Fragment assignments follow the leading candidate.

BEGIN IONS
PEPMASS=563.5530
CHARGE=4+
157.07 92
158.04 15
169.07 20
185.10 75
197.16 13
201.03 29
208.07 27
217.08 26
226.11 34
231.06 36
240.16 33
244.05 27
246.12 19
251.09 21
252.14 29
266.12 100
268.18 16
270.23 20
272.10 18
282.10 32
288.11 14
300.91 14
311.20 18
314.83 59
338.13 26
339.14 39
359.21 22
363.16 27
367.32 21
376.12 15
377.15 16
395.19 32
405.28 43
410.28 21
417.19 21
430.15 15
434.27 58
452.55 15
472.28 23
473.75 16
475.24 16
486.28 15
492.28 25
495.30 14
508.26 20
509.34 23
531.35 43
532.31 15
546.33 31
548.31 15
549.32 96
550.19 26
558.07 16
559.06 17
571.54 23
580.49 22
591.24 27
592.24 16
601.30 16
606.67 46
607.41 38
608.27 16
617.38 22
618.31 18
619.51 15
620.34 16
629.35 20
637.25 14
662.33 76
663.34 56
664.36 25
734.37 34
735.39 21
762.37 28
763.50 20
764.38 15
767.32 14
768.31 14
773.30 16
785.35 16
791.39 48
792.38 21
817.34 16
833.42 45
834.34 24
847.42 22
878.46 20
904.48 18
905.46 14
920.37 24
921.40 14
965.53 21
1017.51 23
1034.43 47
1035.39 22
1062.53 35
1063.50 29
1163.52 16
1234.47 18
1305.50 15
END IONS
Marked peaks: y2 +IK[Label:13C(6)15N(2)] 268.18, y3 +H 405.28, y4 +S 492.28, y5 +G 549.32, y6 +I 662.33, y7 +E 791.39, y8 +E 920.37, y9 +N 1034.43, y10 +E 1163.52, b2 +LA 185.10, b3 +S 272.10, b5 +EA 472.28, b9 847.42, b10++ +V 473.75, b11 +A 1017.51, b11++ 509.34, y4-NH3 475.24, b6-NH3 591.24, a2 157.07, precursor-H2O++++ 559.06, y5 M+1 550.19, y7 M+1 792.38, y8 M+1 921.40, y9 M+1 1035.39
Proposed peptides:
1. LASEAK[Label:13C(6)15N(2)]PAAVAAENEEIGSHIK[Label:13C(6)15N(2)] (confidence 0.99)
Chemical formula: C84[13C]12H159N23[15N]4O34; Calculated mass: 2250.1827 Da; Share of listed intensity explained: 31%; Bonds covered: 15 of 21; Protein: Talin-1 (TLN1, Q9Y490); Measured neutral mass: 2250.183 Da; Residues whose order the peaks leave open: L1-A2, E4-A5, K6-A9, I21-K22

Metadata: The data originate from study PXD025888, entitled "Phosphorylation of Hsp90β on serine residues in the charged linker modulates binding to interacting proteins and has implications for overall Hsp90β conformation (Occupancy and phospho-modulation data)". Organism(s): Homo sapiens. Mass spectrometer used: Orbitrap Fusion. Fragments were measured at unit resolution, so match them within 0.5 m/z.